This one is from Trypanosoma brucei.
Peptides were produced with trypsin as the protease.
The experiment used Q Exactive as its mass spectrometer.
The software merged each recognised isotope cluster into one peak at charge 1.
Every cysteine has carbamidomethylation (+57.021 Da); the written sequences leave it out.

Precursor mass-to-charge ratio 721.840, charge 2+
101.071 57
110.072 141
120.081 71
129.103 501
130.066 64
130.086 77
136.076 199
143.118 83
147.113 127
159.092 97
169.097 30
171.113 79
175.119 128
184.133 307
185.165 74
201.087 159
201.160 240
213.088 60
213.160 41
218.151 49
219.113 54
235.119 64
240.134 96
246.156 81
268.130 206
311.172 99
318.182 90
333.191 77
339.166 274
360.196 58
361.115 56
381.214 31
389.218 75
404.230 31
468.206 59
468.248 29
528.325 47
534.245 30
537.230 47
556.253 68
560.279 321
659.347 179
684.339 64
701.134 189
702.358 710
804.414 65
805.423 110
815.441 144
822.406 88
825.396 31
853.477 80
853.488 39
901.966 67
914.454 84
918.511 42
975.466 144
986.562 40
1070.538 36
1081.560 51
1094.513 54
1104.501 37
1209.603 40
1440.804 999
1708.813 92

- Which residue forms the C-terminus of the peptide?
  Lysine, written K.

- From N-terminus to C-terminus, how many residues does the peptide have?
  13 residues.

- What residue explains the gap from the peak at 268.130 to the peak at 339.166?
  The peaks are 71.036 apart, matching alanine (A) with residue mass 71.037.

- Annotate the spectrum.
  - 101.071: immonium Q
- 110.072: immonium H
- 129.103: y1-18
- 130.086: y1-17
- 136.076: immonium Y
- 147.113: y1
- 218.151: y2
- 240.134: a3
- 268.130: b3
- 311.172: a4
- 339.166: b4
- 361.115: AEC internal
- 381.214: y3
- 468.206: b5
- 468.248: y4
- 556.253: PHSYA internal
- 684.339: y6-18
- 702.358: y6
- 815.441: y7
- 975.466: y8

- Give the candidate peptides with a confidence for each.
  (pyro)-QGVAECIPHSYAK 99%

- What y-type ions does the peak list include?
  y1, y2, y3, y4, y6, y7 and y8.

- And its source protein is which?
  Proteasome regulatory non-ATP-ase subunit (Tb11.01.6030, Q381Z4), residues 193 to 205.

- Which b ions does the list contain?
  b3, b4 and b5.

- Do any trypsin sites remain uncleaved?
  It has none.